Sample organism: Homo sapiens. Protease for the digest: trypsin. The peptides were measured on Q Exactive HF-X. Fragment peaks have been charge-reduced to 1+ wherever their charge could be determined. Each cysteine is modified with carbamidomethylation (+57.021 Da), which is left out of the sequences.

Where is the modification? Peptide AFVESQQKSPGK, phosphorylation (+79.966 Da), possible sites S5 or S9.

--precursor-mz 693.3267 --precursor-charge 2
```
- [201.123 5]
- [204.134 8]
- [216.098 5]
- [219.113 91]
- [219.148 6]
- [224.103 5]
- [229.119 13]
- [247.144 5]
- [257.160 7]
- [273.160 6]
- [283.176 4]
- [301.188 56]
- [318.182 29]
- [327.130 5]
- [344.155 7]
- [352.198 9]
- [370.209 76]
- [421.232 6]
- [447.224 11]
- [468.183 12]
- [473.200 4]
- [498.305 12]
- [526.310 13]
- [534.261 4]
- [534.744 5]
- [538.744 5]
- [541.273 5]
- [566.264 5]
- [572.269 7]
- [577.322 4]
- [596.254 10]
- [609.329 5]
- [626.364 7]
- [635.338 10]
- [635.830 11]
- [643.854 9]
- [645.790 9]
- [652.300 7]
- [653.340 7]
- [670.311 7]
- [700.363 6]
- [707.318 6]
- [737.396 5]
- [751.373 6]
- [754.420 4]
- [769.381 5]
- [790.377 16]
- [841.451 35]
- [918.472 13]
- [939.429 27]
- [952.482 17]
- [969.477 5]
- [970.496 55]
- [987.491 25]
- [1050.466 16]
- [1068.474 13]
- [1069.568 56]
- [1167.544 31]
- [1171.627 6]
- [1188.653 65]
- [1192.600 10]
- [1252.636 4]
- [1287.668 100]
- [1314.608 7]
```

Fits S9, not S5: y4 at 468.183, b7 at 790.377 and b8 at 918.472. Position of the modification: S9. Written out: AFVESQQKS(ph)PGK.

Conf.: 99%
Marked peaks:
y2 204.134
y3 301.188
y4 468.183
y8 939.429
y9 1068.474
y9(2+) 534.744
y10 1167.544
y11 1314.608
b2 219.113
b3 318.182
b4 447.224
b5 534.261
b7 790.377
b8 918.472
y3-18 283.176
y4-98 370.209
y5-98 498.305
y6-98 626.364
y6-17 707.318
y7-98 754.420
y8-98 841.451
y8-98(2+) 421.232
y9-98 970.496
y9-18 1050.466
y10-98 1069.568
b9-98 987.491
int. VE-28 201.123
int. SQ 216.098
int. FV-28 219.148
int. VE 229.119
int. FV 247.144
int. QK 257.160
int. SQQ 344.155
int. ESQQ 473.200